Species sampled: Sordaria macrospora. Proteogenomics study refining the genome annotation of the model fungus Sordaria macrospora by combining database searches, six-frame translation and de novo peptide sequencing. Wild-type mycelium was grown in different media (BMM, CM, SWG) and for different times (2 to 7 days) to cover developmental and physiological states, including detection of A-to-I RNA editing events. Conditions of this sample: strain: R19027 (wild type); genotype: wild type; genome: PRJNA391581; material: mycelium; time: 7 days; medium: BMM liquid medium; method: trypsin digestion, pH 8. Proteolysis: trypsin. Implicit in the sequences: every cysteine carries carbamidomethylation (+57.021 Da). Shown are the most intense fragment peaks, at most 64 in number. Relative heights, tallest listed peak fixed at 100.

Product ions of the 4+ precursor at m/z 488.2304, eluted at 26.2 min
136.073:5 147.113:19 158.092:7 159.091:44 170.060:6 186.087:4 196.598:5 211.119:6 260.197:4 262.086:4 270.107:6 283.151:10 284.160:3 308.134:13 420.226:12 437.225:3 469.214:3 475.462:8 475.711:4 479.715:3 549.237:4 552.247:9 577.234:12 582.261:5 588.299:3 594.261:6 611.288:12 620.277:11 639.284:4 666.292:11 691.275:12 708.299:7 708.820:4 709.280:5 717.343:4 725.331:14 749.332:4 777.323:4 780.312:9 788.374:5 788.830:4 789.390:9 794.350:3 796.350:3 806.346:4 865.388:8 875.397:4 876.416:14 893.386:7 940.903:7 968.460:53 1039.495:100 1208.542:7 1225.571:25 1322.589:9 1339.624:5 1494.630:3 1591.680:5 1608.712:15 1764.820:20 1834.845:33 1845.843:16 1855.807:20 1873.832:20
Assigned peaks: 147.113 (y1 +K), 260.197 (y2 +L), 420.226 (y3 +C), 968.460 (y7), 1039.495 (y8 +A), 1225.571 (y9 +W), 1339.624 (y10 +N), 1608.712 (y13 +PGD), 1764.820 (y14 +R), 186.087 (b2 +NA), 611.288 (b6), 725.331 (b7 +N), 1208.542 (y9-NH3), 1322.589 (y10-NH3), 1494.630 (y12-NH3), 1591.680 (y13-NH3), 796.350 (y13-NH3(2+)), 211.119 (b4-H2O(2+)), 594.261 (b6-NH3), 708.299 (b7-NH3), 158.092 (a2), 270.107 (PGD internal), 549.237 (NRYD internal), 136.073 (imm Y), 159.091 (imm W)
Top candidate: NARPGDNWANRYDCLK, probability 0.99
Modifications: only the fixed ones; Elemental formula: C82H124N28O26S; Monoisotopic mass: 1948.8962 Da; Precursor mass error: -1.9 ppm; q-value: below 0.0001; Order not shown by the fragments: N1-A2, P4-D6, N10-D13